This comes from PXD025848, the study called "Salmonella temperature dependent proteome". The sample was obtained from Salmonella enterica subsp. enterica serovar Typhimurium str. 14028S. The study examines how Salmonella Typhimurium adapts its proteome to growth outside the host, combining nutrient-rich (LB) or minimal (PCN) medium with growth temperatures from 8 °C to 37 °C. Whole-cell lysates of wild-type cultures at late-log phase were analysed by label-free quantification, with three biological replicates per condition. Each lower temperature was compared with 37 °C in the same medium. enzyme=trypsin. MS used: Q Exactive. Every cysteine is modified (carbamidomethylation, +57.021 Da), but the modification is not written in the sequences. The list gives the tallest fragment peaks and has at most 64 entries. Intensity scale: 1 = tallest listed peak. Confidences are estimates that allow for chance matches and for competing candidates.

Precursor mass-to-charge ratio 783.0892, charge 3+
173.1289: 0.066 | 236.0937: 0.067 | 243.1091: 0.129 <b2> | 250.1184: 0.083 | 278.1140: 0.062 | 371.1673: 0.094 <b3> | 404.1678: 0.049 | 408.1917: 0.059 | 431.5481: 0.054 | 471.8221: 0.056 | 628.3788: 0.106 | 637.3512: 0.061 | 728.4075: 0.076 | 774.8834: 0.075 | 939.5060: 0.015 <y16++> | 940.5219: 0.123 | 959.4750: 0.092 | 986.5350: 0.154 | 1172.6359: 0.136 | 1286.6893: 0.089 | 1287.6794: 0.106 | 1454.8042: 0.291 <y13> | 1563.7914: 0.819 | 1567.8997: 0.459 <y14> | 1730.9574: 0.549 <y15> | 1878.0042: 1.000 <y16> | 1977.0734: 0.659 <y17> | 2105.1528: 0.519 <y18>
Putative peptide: NQQVFYIGTNQPAVLTEIRR
Posterior probability: 0.90
Mods: none
Precursor error: +0.6 ppm
Share of listed intensity explained: 61%
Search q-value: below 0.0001
Order not fixed by the main ion series: N1-Q2, G8-R20